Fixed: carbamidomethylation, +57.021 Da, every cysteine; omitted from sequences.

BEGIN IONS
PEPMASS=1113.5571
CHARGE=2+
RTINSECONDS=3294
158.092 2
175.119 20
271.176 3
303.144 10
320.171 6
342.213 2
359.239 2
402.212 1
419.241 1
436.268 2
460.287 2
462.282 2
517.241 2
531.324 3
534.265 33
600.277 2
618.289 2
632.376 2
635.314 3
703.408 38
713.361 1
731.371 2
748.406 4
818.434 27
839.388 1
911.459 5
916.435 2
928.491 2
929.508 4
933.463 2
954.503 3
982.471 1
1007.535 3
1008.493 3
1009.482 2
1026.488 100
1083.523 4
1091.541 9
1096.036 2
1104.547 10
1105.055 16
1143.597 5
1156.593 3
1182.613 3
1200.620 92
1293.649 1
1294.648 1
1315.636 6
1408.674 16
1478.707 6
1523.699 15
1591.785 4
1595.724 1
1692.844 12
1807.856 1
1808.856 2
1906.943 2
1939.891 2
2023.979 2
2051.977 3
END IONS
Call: YRVDTLYDGPLDDATATAIR
Reliability: 0.99
Runners-up: none found
Modified residues: none
Elemental formula: C97H152N26O34
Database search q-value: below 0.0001
Assignments: 158.092 (y1-NH3) | 175.119 (y1) | 271.176 (y2-NH3) | 303.144 (b2-NH3) | 320.171 (b2) | 342.213 (y3-NH3) | 359.239 (y3) | 402.212 (b3-NH3) | 419.241 (b3) | 460.287 (y4) | 517.241 (b4-NH3) | 531.324 (y5) | 534.265 (b4) | 618.289 (b5-NH3) | 632.376 (y6) | 635.314 (b5) | 703.408 (y7) | 731.371 (b6-NH3) | 818.434 (y8) | 839.388 (b15-H2O(2+)) | 911.459 (b7) | 916.435 (y9-NH3) | 933.463 (y9) | 1026.488 (b8) | 1104.547 (precursor-H2O(2+)) | 1105.055 (precursor-H2O(2+) iso1) | 1143.597 (y11) | 1182.613 (y12-H2O) | 1200.620 (y12) | 1293.649 (b11) | 1294.648 (b11 iso1) | 1315.636 (y13) | 1408.674 (b12) | 1478.707 (y14) | 1523.699 (b13) | 1591.785 (y15) | 1692.844 (y16) | 1807.856 (y17) | 1808.856 (y17 iso1) | 1906.943 (y18) | 2051.977 (b19)

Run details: The sample was prepared from Phaeodactylum tricornutum. The sample: material: cells. The peptides result from digestion with trypsin. Spectra were acquired on Q Exactive Plus.